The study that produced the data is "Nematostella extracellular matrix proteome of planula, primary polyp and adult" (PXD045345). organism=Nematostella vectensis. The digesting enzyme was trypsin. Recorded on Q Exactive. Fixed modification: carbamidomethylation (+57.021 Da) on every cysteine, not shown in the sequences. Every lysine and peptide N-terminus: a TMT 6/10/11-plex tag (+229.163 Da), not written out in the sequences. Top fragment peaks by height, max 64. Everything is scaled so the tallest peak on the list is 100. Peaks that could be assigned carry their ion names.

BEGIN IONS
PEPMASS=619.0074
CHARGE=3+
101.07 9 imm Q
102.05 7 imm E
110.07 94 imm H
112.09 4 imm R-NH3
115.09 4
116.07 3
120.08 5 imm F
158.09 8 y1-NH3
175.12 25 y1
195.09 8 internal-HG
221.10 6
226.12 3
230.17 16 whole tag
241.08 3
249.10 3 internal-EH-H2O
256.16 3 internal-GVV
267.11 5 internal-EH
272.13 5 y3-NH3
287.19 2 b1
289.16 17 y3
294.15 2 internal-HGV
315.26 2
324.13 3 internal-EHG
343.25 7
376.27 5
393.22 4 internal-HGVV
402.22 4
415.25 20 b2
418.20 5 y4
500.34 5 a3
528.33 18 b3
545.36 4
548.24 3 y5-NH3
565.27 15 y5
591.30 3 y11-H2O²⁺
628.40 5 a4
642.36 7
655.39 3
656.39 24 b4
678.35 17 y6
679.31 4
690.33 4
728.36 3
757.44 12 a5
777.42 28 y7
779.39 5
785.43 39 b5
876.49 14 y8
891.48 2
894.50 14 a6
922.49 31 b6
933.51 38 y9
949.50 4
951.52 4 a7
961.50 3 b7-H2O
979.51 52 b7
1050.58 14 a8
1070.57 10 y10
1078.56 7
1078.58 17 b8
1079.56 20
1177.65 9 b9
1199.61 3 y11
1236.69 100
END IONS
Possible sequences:
1) GQLQEHGVVIFEGGR (prob. 0.99)
Formula: C79[13C]4H132N23[15N]O24; Calculated mass: 1853.9951 Da; Error: +2.8 ppm; Explained intensity: 76%; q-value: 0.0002; Organism: Nematostella vectensis; Order not shown by the fragments: none